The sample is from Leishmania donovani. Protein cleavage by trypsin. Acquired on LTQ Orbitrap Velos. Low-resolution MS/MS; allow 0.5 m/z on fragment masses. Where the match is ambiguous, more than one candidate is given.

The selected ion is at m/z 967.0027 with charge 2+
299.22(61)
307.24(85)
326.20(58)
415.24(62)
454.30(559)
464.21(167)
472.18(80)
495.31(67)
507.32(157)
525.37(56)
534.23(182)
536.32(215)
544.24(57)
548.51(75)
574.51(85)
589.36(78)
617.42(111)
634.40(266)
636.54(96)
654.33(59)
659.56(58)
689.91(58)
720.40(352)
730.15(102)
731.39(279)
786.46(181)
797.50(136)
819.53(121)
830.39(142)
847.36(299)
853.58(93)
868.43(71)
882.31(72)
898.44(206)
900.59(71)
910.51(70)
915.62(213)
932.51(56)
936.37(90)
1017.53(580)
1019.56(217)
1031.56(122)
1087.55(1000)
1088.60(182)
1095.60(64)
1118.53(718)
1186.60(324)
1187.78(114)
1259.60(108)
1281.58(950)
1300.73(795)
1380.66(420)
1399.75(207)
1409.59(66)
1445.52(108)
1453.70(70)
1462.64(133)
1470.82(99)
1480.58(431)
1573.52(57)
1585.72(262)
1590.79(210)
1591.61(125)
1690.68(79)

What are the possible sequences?
QTLPIVYTPTVGEAC(cam)QR
Certainty: 0.99
Also possible: none in contention

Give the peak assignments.
b3-NH3 326.20, a5 525.37, y4 534.23, b5-NH3 536.32, b6-H2O 634.40, y6 720.40, b7-H2O 797.50, y7 819.53, b8-H2O 898.44, y9 1017.53, y10 1118.53, y11 1281.58, y12 1380.66, b13 1399.75, b14-NH3 1453.70, b14 1470.82, y14 1590.79, y14 13C 1591.61

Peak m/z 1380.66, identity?
For m/z 1380.66, the assignment is y12: the last 12 residues (VYTPTVGEACQR), charge 1+.

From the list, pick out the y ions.
y4, y6, y7, y9, y10, y11, y12 and y14.

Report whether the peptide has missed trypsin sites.
No.

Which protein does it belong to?
Malic enzyme, NAD binding domain family protein (CGC21_16025, A0A3S7WY68), residues 100 to 116 (other genes whose proteins hold it: 2).